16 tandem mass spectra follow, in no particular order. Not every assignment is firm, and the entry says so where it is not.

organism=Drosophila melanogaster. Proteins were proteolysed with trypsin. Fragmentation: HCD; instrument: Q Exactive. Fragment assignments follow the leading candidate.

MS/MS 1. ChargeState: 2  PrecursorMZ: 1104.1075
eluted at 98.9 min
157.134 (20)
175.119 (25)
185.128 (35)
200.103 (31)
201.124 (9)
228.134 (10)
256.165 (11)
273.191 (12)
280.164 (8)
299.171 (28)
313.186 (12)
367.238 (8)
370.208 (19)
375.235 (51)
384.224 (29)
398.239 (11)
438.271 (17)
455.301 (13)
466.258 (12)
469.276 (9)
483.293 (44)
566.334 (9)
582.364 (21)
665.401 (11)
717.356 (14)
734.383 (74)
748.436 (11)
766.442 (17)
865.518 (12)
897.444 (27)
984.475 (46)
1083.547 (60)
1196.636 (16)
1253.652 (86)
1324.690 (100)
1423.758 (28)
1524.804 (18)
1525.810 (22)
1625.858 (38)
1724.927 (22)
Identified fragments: no assignments
Candidate: unassigned
Measured neutral mass: 2206.200 Da

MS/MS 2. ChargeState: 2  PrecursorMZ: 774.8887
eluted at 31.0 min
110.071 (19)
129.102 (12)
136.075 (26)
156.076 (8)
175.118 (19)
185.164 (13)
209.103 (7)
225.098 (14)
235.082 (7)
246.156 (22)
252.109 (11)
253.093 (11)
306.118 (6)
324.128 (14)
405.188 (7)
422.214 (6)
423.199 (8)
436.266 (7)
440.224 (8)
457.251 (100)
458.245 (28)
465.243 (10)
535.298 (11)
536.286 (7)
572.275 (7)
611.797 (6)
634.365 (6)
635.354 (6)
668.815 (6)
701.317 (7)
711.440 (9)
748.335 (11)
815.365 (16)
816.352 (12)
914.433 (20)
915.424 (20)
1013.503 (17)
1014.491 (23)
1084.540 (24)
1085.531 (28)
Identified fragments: no assignments
Candidate: unidentified
Measured neutral mass: 1547.763 Da

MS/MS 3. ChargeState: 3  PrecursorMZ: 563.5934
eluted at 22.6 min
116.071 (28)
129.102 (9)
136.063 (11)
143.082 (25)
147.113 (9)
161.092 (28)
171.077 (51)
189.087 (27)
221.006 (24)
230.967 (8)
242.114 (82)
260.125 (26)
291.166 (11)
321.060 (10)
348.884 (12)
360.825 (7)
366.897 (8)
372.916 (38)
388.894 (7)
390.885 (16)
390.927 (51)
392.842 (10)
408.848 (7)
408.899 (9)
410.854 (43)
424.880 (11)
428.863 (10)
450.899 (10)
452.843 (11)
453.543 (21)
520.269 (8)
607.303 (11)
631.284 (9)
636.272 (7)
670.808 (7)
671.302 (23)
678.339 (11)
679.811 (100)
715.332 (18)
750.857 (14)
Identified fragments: no assignments
Candidate: not identified
Measured neutral mass: 1687.758 Da

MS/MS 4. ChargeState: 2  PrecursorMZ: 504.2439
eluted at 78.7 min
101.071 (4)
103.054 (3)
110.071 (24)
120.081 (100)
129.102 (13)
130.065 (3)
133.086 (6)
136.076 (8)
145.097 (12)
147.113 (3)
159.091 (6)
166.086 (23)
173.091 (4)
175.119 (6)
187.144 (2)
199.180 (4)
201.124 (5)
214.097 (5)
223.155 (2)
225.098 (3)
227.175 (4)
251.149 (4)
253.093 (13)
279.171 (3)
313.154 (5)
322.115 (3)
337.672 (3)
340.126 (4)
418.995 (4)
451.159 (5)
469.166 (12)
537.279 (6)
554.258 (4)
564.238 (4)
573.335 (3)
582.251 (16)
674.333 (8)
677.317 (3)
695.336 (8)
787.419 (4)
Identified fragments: no assignments
Candidate: no peptide assigned
Measured neutral mass: 1006.473 Da

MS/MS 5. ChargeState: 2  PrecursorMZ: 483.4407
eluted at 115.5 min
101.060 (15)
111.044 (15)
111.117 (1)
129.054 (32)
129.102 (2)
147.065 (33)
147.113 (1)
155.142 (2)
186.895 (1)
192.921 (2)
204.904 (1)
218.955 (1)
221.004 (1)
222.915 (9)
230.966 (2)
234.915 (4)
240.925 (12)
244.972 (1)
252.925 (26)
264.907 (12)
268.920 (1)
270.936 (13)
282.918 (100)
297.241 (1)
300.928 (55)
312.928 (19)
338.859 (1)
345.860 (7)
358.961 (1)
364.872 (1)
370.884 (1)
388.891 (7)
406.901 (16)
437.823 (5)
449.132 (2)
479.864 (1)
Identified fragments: no assignments
Candidate: no peptide assigned
Measured neutral mass: 964.867 Da

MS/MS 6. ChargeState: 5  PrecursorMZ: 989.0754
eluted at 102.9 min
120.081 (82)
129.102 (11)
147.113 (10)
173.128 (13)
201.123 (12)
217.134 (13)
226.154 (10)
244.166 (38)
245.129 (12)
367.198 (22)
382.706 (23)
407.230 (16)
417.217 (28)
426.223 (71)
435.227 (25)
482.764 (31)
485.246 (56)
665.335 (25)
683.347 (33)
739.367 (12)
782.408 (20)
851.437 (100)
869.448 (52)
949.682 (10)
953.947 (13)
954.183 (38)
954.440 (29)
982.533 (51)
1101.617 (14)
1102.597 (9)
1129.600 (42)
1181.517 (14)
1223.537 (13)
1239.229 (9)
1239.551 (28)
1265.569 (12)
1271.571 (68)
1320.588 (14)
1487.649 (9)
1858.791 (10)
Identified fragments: no assignments
Candidate: unknown
Measured neutral mass: 4940.341 Da

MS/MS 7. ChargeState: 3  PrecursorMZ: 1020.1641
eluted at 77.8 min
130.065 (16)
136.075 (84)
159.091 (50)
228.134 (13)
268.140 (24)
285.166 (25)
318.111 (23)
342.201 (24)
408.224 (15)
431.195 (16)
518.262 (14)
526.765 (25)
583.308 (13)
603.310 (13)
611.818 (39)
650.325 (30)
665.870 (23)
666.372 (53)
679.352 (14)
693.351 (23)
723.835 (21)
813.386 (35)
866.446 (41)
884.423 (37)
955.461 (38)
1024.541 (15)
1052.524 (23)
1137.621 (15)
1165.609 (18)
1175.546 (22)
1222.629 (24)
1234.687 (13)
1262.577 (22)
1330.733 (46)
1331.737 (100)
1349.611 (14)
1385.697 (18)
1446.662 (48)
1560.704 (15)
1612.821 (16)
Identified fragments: no assignments
Candidate: no confident match
Measured neutral mass: 3057.470 Da

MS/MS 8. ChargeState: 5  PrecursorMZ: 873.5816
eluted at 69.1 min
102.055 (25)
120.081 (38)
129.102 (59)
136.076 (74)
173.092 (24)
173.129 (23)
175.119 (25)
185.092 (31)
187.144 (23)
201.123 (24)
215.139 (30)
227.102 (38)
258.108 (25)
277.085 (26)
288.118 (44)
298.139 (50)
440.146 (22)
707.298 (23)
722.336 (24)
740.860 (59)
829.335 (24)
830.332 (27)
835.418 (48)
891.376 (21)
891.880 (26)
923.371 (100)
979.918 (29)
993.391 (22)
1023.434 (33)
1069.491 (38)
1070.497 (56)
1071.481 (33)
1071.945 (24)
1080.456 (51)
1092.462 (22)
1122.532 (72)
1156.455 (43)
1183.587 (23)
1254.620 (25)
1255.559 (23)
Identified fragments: no assignments
Candidate: unassigned
Measured neutral mass: 4362.872 Da

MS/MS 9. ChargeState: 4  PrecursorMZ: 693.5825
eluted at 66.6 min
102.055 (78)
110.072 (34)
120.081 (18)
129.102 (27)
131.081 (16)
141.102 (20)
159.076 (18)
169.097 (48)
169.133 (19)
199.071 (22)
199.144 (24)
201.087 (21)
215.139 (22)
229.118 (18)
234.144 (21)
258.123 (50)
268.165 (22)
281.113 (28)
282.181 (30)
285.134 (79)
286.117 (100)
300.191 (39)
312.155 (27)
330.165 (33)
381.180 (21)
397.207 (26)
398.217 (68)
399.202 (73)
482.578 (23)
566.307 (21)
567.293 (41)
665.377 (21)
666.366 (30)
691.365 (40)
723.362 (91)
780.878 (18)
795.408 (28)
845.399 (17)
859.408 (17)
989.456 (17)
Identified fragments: no assignments
Candidate: unassigned
Measured neutral mass: 2770.301 Da

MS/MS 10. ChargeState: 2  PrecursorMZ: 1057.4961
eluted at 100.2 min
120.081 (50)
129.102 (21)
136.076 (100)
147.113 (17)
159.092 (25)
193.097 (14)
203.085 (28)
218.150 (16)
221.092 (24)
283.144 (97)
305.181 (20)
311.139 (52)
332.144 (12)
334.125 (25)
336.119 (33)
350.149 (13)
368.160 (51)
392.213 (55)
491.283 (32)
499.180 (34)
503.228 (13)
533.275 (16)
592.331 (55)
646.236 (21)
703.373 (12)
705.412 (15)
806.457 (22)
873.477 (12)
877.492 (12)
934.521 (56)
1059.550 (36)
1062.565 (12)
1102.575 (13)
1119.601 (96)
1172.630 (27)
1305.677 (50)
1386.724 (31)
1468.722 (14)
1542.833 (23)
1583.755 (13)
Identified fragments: no assignments
Candidate: unknown
Measured neutral mass: 2112.978 Da

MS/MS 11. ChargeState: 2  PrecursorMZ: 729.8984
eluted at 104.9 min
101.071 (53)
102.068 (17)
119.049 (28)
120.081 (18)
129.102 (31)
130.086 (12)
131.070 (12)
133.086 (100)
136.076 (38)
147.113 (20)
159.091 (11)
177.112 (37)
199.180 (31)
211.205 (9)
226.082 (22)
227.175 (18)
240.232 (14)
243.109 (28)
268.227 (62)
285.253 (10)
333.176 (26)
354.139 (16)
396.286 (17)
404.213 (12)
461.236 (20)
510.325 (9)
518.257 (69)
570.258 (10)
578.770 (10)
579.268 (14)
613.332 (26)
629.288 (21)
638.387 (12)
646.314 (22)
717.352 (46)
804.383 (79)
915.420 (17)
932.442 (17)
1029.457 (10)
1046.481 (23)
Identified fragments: no assignments
Candidate: no peptide assigned
Measured neutral mass: 1457.782 Da

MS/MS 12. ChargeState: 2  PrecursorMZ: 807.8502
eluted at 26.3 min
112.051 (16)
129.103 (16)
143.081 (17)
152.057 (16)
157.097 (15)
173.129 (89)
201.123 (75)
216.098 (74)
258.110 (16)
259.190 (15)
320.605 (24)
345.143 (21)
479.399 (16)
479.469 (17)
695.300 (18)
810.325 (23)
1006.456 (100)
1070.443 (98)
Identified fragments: y6 (695.300); y7 +D (810.325); y9 +PY (1070.443); b2 +TV (201.123); y1-H2O (129.103); a2 (173.129); internal SQ (216.098); internal QE (258.110); internal SQE (345.143)
Candidate: TVSQEPYDSDQM(+15.99)AK
ID confidence: 0.90
Chemical formula: C66H103N17O28S | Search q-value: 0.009 | Measured neutral mass: 1613.686 Da

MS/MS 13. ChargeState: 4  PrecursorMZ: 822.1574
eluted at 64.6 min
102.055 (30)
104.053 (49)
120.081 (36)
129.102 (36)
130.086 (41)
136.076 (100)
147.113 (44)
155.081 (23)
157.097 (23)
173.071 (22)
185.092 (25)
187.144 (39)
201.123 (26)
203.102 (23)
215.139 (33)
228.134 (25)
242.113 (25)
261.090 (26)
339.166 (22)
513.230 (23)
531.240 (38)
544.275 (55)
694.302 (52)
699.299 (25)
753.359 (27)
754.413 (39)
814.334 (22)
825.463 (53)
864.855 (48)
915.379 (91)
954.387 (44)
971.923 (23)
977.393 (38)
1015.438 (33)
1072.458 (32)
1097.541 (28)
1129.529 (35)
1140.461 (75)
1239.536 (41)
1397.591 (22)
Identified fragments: no assignments
Candidate: none found
Measured neutral mass: 3284.600 Da

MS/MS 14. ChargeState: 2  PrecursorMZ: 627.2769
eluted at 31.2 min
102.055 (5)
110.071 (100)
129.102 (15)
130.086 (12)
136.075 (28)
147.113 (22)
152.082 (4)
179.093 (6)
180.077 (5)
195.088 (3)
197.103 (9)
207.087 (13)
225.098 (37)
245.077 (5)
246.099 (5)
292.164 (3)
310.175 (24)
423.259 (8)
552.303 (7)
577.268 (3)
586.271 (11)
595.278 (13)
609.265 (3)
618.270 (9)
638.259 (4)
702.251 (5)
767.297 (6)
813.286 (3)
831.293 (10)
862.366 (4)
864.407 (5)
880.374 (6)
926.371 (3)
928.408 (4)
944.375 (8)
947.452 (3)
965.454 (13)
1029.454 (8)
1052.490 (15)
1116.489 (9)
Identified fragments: no assignments
Candidate: not identified
Measured neutral mass: 1252.539 Da

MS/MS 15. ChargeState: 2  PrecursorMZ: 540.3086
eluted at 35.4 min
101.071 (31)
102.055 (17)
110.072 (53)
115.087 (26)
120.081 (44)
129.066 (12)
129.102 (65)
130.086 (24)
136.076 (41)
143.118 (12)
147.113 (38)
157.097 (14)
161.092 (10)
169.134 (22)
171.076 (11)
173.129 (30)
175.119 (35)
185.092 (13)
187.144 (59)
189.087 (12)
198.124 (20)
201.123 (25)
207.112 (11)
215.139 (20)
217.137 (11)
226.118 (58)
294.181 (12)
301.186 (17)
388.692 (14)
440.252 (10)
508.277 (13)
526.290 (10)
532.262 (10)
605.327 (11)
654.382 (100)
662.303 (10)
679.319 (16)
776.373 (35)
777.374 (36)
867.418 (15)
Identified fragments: y1 +K (147.113); y6 (654.382); y8^2+ +PQ (440.252); b2 +LS (201.123); y1-H2O (129.102); y1-NH3 (130.086); a2 (173.129); internal PPV (294.181); internal PPVVD (508.277); immonium Q (101.071)
Candidate: LSPQPPVVDK
ID confidence: 0.60
Measured neutral mass: 1078.603 Da

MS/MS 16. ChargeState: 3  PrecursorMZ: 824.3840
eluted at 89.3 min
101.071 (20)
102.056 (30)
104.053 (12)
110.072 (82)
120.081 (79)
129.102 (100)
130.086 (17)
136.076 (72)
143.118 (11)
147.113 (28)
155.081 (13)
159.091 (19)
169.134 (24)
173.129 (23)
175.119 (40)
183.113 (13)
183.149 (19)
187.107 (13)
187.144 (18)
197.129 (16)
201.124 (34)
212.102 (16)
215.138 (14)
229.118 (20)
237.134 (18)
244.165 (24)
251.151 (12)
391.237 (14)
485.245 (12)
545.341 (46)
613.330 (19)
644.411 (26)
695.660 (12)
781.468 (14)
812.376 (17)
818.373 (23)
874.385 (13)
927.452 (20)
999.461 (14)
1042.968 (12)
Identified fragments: no assignments
Candidate: unassigned
Measured neutral mass: 2470.130 Da